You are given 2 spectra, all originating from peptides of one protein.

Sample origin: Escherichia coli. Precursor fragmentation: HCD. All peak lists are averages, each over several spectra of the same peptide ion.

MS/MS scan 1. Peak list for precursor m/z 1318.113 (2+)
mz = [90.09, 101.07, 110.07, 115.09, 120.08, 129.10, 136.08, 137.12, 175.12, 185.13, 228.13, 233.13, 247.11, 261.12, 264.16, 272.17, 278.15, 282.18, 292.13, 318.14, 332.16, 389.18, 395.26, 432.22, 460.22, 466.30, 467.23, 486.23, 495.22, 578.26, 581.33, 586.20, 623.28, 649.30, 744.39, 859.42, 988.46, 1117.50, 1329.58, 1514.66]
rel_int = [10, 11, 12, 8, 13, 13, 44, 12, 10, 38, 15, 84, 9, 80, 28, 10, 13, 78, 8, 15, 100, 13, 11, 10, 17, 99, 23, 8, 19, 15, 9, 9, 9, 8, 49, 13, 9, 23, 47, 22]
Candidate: GAVPYAYTANLGQPDEEDYDAIPR[Label:13C(6)15N(4)]
Probability correct: 0.99
Matched peaks: {"a2+": 101.07, "Y immonium": 136.08, "y1+": 185.13, "b3+": 228.13, "int PY-CO": 233.13, "int PY": 261.12, "y2+": 282.18, "int PYA": 332.16, "y3+": 395.26, "y4+": 466.30, "int PYAY": 495.22, "y5+": 581.33, "int PDEED": 586.20, "y6+": 744.39, "y7+": 859.42, "y8+": 988.46, "y9+": 1117.50, "y11+": 1329.58, "y13+": 1514.66}

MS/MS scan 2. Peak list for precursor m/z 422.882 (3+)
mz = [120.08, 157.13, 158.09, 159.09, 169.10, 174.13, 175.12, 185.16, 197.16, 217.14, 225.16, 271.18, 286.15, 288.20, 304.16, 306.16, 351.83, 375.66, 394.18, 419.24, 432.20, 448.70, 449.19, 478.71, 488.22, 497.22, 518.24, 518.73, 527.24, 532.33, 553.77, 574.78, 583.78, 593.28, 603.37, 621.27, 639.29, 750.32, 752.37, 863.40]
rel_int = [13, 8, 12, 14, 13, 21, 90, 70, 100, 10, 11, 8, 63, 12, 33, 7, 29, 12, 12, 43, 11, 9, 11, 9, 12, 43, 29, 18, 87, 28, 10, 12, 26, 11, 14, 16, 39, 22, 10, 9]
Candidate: WFDSQALMLR
Probability correct: 0.99
Matched peaks: {"F immonium": 120.08, "y1-NH3+": 158.09, "W immonium": 159.09, "y1+": 175.12, "y2-NH3+": 271.18, "y2+": 288.20, "a2+": 306.16, "y3+": 419.24, "b3+": 449.19, "y4+": 532.33, "y5+": 603.37}

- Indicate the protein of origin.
  Argininosuccinate synthase (argG, P0A6E4).

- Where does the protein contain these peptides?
  GAVPYAYTANLGQPDEEDYDAIPR (35-58), WFDSQALMLR (336-345).

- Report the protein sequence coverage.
  They cover 34 of 447 residues (8%).